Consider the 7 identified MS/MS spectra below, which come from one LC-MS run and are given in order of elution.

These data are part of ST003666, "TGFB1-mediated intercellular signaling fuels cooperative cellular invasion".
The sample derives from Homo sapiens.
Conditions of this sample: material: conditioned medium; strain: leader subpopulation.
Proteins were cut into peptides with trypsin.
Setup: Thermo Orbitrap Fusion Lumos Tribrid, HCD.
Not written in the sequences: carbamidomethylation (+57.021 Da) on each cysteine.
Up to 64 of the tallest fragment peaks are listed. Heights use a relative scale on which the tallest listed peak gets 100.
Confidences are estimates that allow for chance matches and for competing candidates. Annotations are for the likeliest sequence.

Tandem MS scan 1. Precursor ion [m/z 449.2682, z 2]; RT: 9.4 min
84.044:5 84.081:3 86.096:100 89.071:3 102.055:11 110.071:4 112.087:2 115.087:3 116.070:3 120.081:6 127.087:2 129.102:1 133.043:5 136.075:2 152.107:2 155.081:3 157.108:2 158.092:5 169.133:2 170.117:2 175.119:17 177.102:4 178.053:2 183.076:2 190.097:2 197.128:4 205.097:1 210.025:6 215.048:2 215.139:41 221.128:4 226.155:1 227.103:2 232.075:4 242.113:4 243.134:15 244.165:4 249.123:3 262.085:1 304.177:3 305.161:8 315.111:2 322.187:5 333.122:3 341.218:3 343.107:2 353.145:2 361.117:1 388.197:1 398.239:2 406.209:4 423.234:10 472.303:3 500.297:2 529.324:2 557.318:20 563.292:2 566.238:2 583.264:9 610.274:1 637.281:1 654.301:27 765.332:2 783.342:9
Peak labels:
244.165	y2+
341.218	y3+
398.239	y4+
304.177	b2+
500.297	b4+
557.318	b5+
129.102	y1-H2O+
226.155	y2-H2O+
472.303	a4+
529.324	a5+
84.081	imm K-NH3
112.087	imm R-NH3
120.081	imm F
Ranking:
* RFPVGPPK 0.90

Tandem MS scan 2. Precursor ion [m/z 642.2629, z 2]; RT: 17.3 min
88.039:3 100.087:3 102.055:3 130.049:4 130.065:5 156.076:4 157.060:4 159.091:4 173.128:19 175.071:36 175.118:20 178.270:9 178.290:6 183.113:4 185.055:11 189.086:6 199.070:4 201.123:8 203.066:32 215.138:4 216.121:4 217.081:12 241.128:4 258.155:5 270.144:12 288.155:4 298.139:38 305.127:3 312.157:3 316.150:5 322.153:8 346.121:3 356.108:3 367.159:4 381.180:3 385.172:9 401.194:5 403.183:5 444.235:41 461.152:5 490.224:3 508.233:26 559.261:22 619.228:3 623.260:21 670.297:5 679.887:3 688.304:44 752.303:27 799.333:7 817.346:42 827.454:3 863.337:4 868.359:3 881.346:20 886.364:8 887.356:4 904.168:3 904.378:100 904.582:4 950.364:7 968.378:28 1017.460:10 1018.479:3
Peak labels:
175.118	y1+
322.153	y2+
508.233	y3+
623.260	y4+
752.303	y5+
881.346	y6+
968.378	y7+
203.066	b2+
316.150	b3+
403.183	b4+
258.155	y2-CH4SO+
305.127	y2-NH3+
444.235	y3-CH4SO+
490.224	y3-H2O+
559.261	y4-CH4SO+
688.304	y5-CH4SO+
817.346	y6-CH4SO+
863.337	y6-H2O+
904.378	y7-CH4SO+
950.364	y7-H2O+
1017.460	y8-CH4SO+
185.055	b2-H2O+
298.139	b3-H2O+
385.172	b4-H2O+
88.039	a1+
175.071	a2+
288.155	a3+
173.128	internal-SL-CO
183.113	internal-SL-H2O
189.086	internal-SE-CO
199.070	internal-SE-H2O
201.123	internal-SL
217.081	internal-SE
346.121	internal-SEE
461.152	internal-SEED
102.055	imm E
159.091	imm W
Ranking:
* DSLSEEDWM[Oxidation]R 0.99

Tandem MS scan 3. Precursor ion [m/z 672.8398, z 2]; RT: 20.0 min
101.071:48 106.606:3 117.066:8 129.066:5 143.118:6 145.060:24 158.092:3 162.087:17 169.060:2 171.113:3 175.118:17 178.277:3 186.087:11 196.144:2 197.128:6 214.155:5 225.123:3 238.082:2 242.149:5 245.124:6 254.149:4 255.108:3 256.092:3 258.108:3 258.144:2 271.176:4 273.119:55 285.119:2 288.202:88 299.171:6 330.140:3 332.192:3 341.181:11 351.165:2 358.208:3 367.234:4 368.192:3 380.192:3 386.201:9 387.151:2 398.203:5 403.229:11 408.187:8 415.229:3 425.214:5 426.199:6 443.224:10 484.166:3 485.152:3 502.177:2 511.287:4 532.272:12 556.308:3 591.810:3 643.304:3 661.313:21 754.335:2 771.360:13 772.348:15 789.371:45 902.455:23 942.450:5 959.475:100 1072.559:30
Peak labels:
175.118	y1+
288.202	y2+
403.229	y3+
532.272	y4+
661.313	y5+
789.371	y6+
902.455	y7+
959.475	y8+
1072.559	y9+
145.060	b2+
273.119	b3+
386.201	b4+
443.224	b5+
556.308	b6+
942.450	b9+
158.092	y1-NH3+
271.176	y2-NH3+
643.304	y5-H2O+
771.360	y6-H2O+
772.348	y6-NH3+
591.810	y10-H2O++
255.108	b3-H2O+
256.092	b3-NH3+
368.192	b4-H2O+
425.214	b5-H2O+
426.199	b5-NH3+
117.066	a2+
245.124	a3+
358.208	a4+
415.229	a5+
143.118	internal-LG-CO
171.113	internal-LG
186.087	internal-GQ
214.155	internal-QL-CO
242.149	internal-QL
258.108	internal-QE
299.171	internal-GQL
387.151	internal-QEE
502.177	internal-QEED
101.071	imm Q
Ranking:
* SGQLGIQEEDLR 0.99

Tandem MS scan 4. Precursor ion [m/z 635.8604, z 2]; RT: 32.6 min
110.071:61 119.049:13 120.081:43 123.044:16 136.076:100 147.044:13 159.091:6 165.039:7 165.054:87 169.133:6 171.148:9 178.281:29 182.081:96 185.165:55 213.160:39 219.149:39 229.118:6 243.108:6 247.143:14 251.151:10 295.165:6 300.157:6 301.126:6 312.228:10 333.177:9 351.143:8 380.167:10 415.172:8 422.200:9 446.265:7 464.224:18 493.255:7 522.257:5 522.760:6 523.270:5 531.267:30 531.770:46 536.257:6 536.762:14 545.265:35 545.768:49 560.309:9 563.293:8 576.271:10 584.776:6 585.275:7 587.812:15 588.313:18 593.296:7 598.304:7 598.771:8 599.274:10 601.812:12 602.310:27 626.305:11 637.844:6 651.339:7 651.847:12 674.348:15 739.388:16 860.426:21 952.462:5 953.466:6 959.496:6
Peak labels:
333.177	y3+
446.265	y4+
560.309	y5+
674.348	y6+
860.426	y7+
959.496	y8+
213.160	b2+
312.228	b3+
422.200	y7-NH3++
185.165	a2+
159.091	imm W
Ranking:
* VIVVWNNIGEK 0.99

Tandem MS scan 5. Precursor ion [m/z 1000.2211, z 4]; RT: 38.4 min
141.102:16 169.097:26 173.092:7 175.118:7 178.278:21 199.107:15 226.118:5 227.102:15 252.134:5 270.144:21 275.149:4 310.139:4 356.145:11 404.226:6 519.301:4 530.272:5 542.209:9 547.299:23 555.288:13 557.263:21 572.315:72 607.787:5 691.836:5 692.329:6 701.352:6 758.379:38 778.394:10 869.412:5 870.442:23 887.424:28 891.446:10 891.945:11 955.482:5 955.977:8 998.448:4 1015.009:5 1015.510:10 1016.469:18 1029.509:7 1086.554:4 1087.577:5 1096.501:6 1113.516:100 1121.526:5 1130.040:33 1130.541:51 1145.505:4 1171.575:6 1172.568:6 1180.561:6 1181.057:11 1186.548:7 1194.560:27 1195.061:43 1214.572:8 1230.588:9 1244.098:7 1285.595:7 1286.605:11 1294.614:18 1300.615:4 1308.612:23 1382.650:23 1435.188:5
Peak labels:
175.118	y1+
404.226	y3+
572.315	y5+
701.352	y6+
758.379	y7+
887.424	y8+
1016.469	y9+
1113.516	y10+
557.263	y10++
1214.572	y11+
607.787	y11++
1285.595	y12+
1382.650	y13+
691.836	y13++
547.299	b4+
870.442	b7+
1171.575	b10+
778.394	b13++
891.446	b15++
955.482	b16++
1130.040	b19++
1194.560	b20++
1244.098	b21++
1308.612	b22++
555.288	y5-NH3+
869.412	y8-H2O+
998.448	y9-H2O+
1096.501	y10-NH3+
530.272	b4-NH3+
1121.526	b19-NH3++
519.301	a4+
141.102	internal-PA-CO
169.097	internal-PA
173.092	internal-AT
199.107	internal-TP
226.118	internal-QP
227.102	internal-PE
252.134	internal-PAT-H2O
270.144	internal-PAT
356.145	internal-PEE
542.209	internal-PEEGE
891.945	b15++ iso1
955.977	b16++ iso1
1130.541	b19++ iso1
1195.061	b20++ iso1
1286.605	y12+ iso1
Ranking:
* RYVQPPEMIGPMRPEQFSDEVEPATPEEGEPATQR 0.99

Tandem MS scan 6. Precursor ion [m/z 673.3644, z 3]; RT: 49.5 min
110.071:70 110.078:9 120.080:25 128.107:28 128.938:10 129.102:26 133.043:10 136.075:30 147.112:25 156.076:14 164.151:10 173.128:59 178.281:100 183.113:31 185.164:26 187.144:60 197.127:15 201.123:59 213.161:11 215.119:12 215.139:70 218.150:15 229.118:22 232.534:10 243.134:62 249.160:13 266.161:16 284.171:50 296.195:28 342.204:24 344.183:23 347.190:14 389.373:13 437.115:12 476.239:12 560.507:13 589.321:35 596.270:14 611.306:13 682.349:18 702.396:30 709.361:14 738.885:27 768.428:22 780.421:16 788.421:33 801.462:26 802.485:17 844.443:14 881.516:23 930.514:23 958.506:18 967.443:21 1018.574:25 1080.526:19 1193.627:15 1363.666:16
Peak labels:
147.112	y1+
284.171	y2+
768.428	y6+
881.516	y7+
1018.574	y8+
1363.666	y11+
682.349	y11++
738.885	y12++
788.421	y13++
201.123	b2+
129.102	y1-H2O+
266.161	y2-H2O+
844.443	y14-NH3++
183.113	b2-H2O+
296.195	b3-H2O+
173.128	a2+
342.204	internal-LEV
344.183	internal-TLE
110.071	imm H
Ranking:
* VTLEVIDTEHLEELLHK 0.99

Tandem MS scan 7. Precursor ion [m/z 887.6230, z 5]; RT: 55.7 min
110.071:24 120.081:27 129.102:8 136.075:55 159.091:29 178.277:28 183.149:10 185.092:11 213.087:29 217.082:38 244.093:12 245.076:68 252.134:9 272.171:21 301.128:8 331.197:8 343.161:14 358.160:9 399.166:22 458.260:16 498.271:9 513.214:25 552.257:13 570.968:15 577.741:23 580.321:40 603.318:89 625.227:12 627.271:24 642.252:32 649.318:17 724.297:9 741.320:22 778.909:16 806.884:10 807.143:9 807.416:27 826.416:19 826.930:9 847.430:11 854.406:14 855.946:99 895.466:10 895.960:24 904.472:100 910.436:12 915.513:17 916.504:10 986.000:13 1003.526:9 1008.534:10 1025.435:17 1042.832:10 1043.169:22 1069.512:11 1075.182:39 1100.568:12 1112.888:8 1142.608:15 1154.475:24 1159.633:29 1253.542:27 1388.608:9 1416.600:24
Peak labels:
272.171	y2+
915.513	y7+
458.260	y7++
1159.633	y9+
580.321	y9++
778.909	y12++
807.416	y13++
855.946	y14++
570.968	y14+++
904.472	y15++
603.318	y15+++
986.000	y16++
1042.832	y25+++
1075.182	y26+++
245.076	b2+
358.160	b3+
1142.608	y9-NH3+
847.430	y14-NH3++
895.960	y15-NH3++
217.082	a2+
185.092	internal-PD-CO
213.087	internal-PD
244.093	internal-NE
252.134	internal-PPG
301.128	internal-WN
343.161	internal-NEV
399.166	internal-PDW
552.257	internal-PGPYH
642.252	internal-PDWNE
741.320	internal-PDWNEV
110.071	imm H
120.081	imm F
136.075	imm Y
159.091	imm W
1043.169	y25+++ iso1
Ranking:
* DELPDWNEVLPPWDREEDEVYPPGPYHPFPNYIRPR 0.90